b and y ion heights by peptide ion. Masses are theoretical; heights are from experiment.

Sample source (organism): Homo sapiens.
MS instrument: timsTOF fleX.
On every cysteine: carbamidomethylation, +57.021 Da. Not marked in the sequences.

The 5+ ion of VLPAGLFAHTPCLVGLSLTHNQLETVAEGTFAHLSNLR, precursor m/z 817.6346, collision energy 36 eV
310.21	389	b3
370.21	566	y6++
381.25	999	b4
402.25	463	y3
405.73	676	y7++
489.28	316	y4
529.79	911	y9++
551.36	419	b6
558.30	191	y10++
602.36	800	y5
622.82	514	y11++
632.83	955	b12++
658.34	661	y12++
689.37	330	b13++
698.42	793	b7
707.88	566	y13++
738.91	448	b14++
739.42	382	y6
758.40	830	y14++
767.42	514	b15++
769.46	419	b8
810.46	551	y7
822.92	514	y15++
823.96	838	b16++
879.46	463	y16++
957.53	441	y8
974.54	514	b19++
1000.51	595	y18++
1007.57	470	b10
1058.57	404	y9
1069.04	433	y19++
1115.60	220	y10
1176.11	478	y21++
1219.62	441	y22++
1244.64	470	y11
1315.68	257	y12
1377.73	566	b13

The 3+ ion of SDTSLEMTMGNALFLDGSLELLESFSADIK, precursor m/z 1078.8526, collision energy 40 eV
375.22	295	y3
391.15	276	b4
446.26	337	y4
504.23	70	b5
533.29	360	y5
561.81	372	y10++
626.33	232	y11++
633.27	323	b6
680.36	494	y6
682.87	395	y12++
726.39	150	y13++
754.90	164	y14++
764.31	547	b7
767.39	999	y7
812.41	316	y15++
865.36	386	b8
868.95	360	y16++
896.44	496	y8
942.49	154	y17++
996.40	279	b9
999.03	171	y18++
1009.52	503	y9
1034.55	187	y19++
1053.42	143	b10
1091.57	197	y20++
1120.08	386	y21++
1122.60	487	y10
1167.47	23	b11
1185.60	108	y22++
1236.12	115	y23++
1238.50	332	b12
1251.65	150	y11
1301.64	117	y24++
1351.59	248	b13
1364.73	133	y12
1422.71	117	y26++
1451.76	117	y13
1466.22	115	y27++
1498.66	112	b14
1508.78	108	y14
1611.74	133	b15

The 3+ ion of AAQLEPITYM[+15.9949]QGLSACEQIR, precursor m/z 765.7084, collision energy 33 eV
271.14	478	b3
288.20	999	y2
384.22	697	b4
388.69	741	y6++
513.27	708	b5
545.30	209	y4
654.81	555	y11++
705.33	55	y5
723.40	379	b7
736.34	445	y12++
776.37	247	y6
786.86	346	y13++
824.45	209	b8
863.40	708	y7
891.93	472	y15++
956.45	335	y16++
976.49	560	y8
987.51	263	b9
1033.51	55	y9
1134.55	247	b10
1319.63	148	b12

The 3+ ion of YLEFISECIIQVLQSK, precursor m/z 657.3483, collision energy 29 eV
234.14	592	y2
277.15	364	b2
362.20	148	y3
406.20	191	b3
408.25	524	y7++
464.79	524	y8++
475.29	789	y4
553.27	469	b4
574.36	863	y5
666.35	240	b5
702.41	808	y6
709.39	611	y12++
753.38	216	b6
815.50	999	y7
847.45	290	y14++
882.42	321	b7
928.58	80	y8
1042.45	537	b8
1088.61	333	y9
1155.54	271	b9
1268.62	228	b10

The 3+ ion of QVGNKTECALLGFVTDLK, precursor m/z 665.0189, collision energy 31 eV
228.13	373	b2
260.20	790	y2
446.76	746	y8++
476.27	878	y4
575.34	659	y5
722.41	318	y6
757.38	582	b7
779.43	999	y7
883.46	768	y16++
892.51	933	y8
1005.60	736	y9

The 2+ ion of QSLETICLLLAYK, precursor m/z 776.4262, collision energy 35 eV
310.18	621	y2
329.18	629	b3
381.21	684	y3
458.22	173	b4
494.30	999	y4
559.27	464	b5
607.38	519	y5
720.47	440	y6
880.50	771	y7
945.47	535	b8
993.58	511	y8
1058.56	354	b9
1094.63	456	y9
1171.64	228	b10
1223.67	472	y10
1336.75	393	y11

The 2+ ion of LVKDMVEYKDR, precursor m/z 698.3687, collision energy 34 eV
456.28	528	b4
581.30	485	y4
587.32	421	b5
686.39	557	b6
710.35	863	y5
809.42	100	y6
815.43	899	b7
940.46	999	y7
1055.48	585	y8
1183.58	371	y9

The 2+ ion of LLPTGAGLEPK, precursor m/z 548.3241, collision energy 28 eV
244.17	555	y2
373.21	379	y3
486.29	340	y4
614.35	456	y6
671.37	702	y7
772.42	516	y8
852.48	291	b9
869.47	999	y9
982.56	296	y10